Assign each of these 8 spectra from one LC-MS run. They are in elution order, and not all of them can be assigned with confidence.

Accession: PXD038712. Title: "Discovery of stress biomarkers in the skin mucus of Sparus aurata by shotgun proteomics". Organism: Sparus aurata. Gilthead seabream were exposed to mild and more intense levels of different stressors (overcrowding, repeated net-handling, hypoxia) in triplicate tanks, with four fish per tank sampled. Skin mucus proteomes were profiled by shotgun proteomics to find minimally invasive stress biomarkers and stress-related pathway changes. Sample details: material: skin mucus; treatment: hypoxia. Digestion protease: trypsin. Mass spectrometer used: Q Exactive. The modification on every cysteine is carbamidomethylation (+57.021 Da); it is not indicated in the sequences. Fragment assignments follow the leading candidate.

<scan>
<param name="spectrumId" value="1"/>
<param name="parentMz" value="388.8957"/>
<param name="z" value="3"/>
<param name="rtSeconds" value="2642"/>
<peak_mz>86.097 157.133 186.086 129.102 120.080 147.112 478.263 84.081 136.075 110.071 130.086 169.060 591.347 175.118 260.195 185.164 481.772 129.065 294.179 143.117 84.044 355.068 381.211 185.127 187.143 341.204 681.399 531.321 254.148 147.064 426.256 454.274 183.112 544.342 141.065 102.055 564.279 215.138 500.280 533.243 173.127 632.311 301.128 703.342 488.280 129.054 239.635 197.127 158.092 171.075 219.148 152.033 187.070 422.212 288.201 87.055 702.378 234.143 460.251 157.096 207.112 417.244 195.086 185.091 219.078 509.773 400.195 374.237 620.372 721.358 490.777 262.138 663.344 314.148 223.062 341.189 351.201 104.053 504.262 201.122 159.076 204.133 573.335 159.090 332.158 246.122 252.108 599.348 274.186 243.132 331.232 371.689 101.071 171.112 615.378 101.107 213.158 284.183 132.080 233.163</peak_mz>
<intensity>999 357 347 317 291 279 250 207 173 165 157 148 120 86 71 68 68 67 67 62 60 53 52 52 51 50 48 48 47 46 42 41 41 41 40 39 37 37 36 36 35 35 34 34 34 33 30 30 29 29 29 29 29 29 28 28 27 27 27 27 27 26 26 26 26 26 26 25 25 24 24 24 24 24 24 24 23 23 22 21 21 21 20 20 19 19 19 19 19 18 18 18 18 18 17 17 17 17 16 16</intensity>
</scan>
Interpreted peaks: 86.097 is L/I immonium, 157.133 is a2, 129.102 is y1-H2O, 147.112 is y1, 84.081 is K-NH3 immonium, 110.071 is H immonium, 130.086 is y1-NH3, 260.195 is y2, 481.772 is y9-H2O++, 84.044 is E-H2O immonium, 185.127 is b2, 341.204 is y6++, 681.399 is y6, 426.256 is y8++, 544.342 is y5, 102.055 is E immonium, 422.212 is int. GIHN, 87.055 is N immonium, 490.777 is y9++, 331.232 is y3, 101.107 is K immonium
Top candidate: AIEGIHNVALK [firm]

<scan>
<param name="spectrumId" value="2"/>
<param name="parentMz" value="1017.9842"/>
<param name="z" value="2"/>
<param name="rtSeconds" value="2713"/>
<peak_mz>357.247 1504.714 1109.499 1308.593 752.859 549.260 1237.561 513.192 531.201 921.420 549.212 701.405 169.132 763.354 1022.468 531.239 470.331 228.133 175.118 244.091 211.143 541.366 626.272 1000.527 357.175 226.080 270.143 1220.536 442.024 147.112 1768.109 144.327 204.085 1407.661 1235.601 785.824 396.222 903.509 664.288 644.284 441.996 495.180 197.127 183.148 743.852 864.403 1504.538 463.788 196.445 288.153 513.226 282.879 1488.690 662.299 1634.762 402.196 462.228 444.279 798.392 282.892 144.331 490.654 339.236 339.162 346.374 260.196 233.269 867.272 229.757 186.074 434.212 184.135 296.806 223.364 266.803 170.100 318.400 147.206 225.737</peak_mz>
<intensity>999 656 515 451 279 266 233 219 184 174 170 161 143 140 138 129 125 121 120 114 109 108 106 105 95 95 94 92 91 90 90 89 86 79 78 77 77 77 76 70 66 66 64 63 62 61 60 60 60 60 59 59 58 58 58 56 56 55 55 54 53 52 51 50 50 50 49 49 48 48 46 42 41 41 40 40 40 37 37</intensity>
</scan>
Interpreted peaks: 1504.714 is y15, 1109.499 is y11, 1308.593 is y13, 752.859 is y15++, 549.260 is y5, 1237.561 is y12, 921.420 is y9, 169.132 is int. PV-CO, 763.354 is y7, 1022.468 is y10, 531.239 is b5, 228.133 is int. LN, 175.118 is y1, 244.091 is int. NE, 357.175 is int. LNE, 226.080 is int. NE-H2O, 270.143 is b3-H2O, 1220.536 is y12-NH3, 1407.661 is y14, 396.222 is int. PVAQ, 664.288 is y6, 197.127 is int. PV, 743.852 is y15-H2O++, 864.403 is y8, 288.153 is b3, 513.226 is b5-H2O, 402.196 is b4, 462.228 is y4, 798.392 is b8, 339.162 is int. LNE-H2O
Top candidate: SSLNEPVAQSTGTVDSSAER [firm]

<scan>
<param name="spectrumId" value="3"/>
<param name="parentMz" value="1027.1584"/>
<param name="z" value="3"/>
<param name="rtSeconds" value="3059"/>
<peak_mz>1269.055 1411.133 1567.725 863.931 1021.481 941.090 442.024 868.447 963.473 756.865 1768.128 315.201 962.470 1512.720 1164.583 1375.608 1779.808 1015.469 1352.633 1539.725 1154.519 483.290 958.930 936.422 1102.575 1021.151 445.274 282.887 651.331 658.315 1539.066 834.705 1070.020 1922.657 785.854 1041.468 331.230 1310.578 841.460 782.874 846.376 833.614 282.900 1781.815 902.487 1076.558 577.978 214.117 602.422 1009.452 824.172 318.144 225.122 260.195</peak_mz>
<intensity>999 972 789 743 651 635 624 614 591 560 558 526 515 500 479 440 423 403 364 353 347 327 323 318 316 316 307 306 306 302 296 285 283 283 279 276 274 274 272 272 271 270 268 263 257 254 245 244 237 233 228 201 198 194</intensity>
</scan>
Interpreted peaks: 1567.725 is b15, 1021.481 is p-NH3+++, 868.447 is b8, 756.865 is y14++, 1512.720 is y14, 1779.808 is b17, 1352.633 is b13, 1539.725 is a15, 1154.519 is y22-NH3++, 958.930 is b18++, 1021.151 is p-H2O+++, 445.274 is y4, 658.315 is b6, 331.230 is y3, 1076.558 is y10, 260.195 is y2
Top candidate: SREPTSPIGPNSESQPDHSTSNTEVNAIK [good]

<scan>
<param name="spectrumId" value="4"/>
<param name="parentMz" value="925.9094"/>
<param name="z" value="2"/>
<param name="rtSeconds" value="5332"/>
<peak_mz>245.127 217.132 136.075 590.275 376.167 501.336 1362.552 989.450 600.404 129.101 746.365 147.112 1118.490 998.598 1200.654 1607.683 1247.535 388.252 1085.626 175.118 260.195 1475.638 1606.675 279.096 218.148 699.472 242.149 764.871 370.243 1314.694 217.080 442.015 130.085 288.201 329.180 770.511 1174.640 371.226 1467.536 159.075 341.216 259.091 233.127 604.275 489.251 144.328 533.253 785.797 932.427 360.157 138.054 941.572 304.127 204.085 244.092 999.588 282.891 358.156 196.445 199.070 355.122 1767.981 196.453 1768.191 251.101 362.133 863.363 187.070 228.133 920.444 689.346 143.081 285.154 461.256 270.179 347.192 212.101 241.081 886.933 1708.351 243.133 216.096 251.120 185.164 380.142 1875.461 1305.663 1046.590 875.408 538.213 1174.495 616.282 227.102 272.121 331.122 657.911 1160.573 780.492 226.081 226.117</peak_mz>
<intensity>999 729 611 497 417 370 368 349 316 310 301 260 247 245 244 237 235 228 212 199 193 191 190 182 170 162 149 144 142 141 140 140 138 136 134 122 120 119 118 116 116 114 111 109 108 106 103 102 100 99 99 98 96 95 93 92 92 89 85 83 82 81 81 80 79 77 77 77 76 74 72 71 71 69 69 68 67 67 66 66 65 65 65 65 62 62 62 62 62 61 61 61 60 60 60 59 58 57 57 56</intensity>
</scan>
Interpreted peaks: 245.127 is b2, 217.132 is a2, 590.275 is y6, 376.167 is b3, 1362.552 is y14, 989.450 is y11, 129.101 is y1-H2O, 746.365 is y8, 147.112 is y1, 1118.490 is y12, 1607.683 is y16 13C, 1247.535 is y13, 1475.638 is y15, 1606.675 is y16, 218.148 is y2, 130.085 is y1-NH3, 329.180 is y3-H2O, 604.275 is b5, 489.251 is b4, 533.253 is y5, 932.427 is y10, 360.157 is int. MLD, 244.092 is int. EGG, 358.156 is b3-H2O, 689.346 is y7, 461.256 is a4, 347.192 is y3, 875.408 is y9, 226.081 is int. EGG-H2O
Top candidate: PFMLDEEGGEGVGGEEAK [good]
Looks chimeric with: ASYDTNDSGGNAVVLQLK (2+, m/z 926.46): 159.075 is b2, 260.195 is y2, 388.252 is y3, 501.336 is y4, 538.213 is b5, 600.404 is y5, 699.472 is y6, 770.511 is y7, 941.572 is y9, 998.598 is y10, 1085.626 is y11, 1200.654 is y12, 1314.694 is y13

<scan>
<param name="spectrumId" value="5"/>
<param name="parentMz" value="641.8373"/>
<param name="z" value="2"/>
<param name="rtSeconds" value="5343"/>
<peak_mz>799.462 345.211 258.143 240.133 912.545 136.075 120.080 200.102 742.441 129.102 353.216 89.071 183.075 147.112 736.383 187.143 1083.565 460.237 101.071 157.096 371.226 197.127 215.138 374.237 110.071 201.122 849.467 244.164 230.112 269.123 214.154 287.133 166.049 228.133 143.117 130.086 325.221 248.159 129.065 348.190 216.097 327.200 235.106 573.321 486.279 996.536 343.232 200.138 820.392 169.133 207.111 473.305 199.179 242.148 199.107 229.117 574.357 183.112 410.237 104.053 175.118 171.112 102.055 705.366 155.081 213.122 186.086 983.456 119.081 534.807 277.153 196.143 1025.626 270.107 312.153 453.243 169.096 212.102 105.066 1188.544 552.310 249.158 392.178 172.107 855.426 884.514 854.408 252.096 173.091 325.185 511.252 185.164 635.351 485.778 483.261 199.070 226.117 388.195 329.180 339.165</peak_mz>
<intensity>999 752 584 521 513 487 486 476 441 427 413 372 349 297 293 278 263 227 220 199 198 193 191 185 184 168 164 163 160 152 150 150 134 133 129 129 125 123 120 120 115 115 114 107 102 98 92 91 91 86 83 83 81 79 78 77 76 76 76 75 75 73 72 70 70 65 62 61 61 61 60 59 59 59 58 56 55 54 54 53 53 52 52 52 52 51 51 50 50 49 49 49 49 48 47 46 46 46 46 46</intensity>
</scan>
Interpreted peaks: 345.211 is y3, 136.075 is Y immonium, 120.080 is F immonium, 200.102 is b2, 129.102 is y1-H2O, 183.075 is b2-NH3, 147.112 is y1, 736.383 is y6, 1083.565 is y9, 460.237 is y4, 101.071 is Q immonium, 849.467 is y7, 269.123 is b3-H2O, 287.133 is b3, 130.086 is y1-NH3, 248.159 is y2, 348.190 is int. SFI, 327.200 is y3-H2O, 573.321 is y5, 996.536 is y8, 270.107 is b3-NH3, 392.178 is int. YID, 172.107 is a2, 511.252 is int. SFIY
Top candidate: AQSFIYIDPTK [firm]

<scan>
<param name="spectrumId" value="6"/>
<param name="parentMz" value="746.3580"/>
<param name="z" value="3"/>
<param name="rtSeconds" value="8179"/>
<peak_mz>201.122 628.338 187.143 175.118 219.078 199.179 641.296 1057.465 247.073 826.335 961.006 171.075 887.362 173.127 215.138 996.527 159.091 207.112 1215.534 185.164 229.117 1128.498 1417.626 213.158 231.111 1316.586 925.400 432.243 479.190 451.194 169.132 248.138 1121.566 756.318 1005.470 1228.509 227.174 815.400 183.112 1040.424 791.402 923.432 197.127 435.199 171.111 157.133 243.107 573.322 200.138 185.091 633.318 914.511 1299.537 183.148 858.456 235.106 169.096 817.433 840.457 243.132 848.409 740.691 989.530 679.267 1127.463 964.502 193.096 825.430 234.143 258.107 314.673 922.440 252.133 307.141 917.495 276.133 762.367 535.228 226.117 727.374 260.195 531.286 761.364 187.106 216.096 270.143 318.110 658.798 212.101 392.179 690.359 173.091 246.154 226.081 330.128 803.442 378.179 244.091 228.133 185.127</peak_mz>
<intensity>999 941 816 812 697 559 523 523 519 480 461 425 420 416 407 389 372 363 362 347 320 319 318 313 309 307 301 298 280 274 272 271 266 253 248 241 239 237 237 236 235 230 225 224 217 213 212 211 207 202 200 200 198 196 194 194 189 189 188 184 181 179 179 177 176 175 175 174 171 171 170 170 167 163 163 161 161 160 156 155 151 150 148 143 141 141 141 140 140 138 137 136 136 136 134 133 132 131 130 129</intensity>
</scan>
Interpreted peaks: 175.118 is y1, 199.179 is a2, 826.335 is y6, 925.400 is y7, 1228.509 is y10, 227.174 is b2, 1040.424 is y8, 435.199 is y3, 1299.537 is y11, 679.267 is y5, 1127.463 is y9, 825.430 is b8
Top candidate: IIEEAPATIATSDVFEDMER [firm]
Looks chimeric with: DMASFNERPIIFALSNPTSK (3+, m/z 746.71): 234.143 is y2, 247.073 is b2, 318.110 is b3, 432.243 is y4, 633.318 is y6, 817.433 is y8, 964.502 is y9

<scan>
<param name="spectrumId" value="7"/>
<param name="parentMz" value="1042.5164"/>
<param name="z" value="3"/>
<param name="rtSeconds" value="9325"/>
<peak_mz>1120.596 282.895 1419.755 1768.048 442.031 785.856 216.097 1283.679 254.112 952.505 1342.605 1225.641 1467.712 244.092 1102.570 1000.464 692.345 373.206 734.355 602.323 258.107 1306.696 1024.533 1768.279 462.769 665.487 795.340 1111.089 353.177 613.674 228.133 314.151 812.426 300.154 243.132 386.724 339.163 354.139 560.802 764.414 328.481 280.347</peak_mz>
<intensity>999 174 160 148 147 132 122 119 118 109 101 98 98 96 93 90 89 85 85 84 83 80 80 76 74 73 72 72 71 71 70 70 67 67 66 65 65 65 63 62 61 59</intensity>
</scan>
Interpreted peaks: 1120.596 is y10, 1419.755 is y12, 952.505 is y8, 1000.464 is b9, 258.107 is int. AGE, 353.177 is b4-H2O, 300.154 is b3, 560.802 is y10++
Top candidate: EGLAWLDSQAAGESQYWLPALFSELTSR [tentative]

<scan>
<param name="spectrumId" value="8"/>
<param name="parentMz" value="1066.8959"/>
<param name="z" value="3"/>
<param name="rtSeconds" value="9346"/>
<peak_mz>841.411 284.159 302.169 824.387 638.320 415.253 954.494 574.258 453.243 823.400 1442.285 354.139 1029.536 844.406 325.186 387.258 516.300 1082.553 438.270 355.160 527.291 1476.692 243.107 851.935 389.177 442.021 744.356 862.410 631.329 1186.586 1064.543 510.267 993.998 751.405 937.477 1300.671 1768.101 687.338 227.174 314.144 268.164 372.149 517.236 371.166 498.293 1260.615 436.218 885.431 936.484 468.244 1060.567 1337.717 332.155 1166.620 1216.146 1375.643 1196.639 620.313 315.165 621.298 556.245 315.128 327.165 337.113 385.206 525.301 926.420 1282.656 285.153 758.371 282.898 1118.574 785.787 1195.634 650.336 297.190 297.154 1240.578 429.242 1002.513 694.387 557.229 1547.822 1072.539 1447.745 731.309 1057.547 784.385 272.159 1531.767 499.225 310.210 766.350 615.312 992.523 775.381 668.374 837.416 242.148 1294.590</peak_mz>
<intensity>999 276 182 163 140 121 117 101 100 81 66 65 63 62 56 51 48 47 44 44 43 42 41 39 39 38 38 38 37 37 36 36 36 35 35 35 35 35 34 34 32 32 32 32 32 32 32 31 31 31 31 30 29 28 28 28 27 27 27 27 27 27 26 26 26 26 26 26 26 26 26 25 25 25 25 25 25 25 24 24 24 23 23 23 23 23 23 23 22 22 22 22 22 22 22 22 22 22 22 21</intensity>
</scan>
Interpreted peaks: 841.411 is y9, 284.159 is b3-H2O, 302.169 is b3, 824.387 is y9-NH3, 415.253 is b4, 954.494 is y10, 574.258 is y6, 453.243 is int. PGLGQ, 844.406 is b9-H2O, 325.186 is int. PIN, 387.258 is a4, 516.300 is b5, 1082.553 is y12, 438.270 is int. PINL, 243.107 is int. ANG, 389.177 is y4, 744.356 is y8, 862.410 is b9, 631.329 is b6, 1186.586 is b12, 510.267 is int. PGLGQG, 937.477 is y10-NH3, 687.338 is y7, 227.174 is int. LI, 314.144 is y3-H2O, 268.164 is int. LPG, 372.149 is y4-NH3, 517.236 is y5, 371.166 is y4-H2O, 498.293 is b5-H2O, 332.155 is y3, 1196.639 is y13 13C, 315.128 is y3-NH3, 385.206 is int. SSPI, 1282.656 is b13-NH3, 285.153 is int. NGL, 1195.634 is y13, 557.229 is y6-NH3, 1072.539 is b11, 775.381 is b8, 242.148 is int. LGA
Top candidate: STLITDGSSPINLFTTANGLLGALPGLGQGQGQ [firm]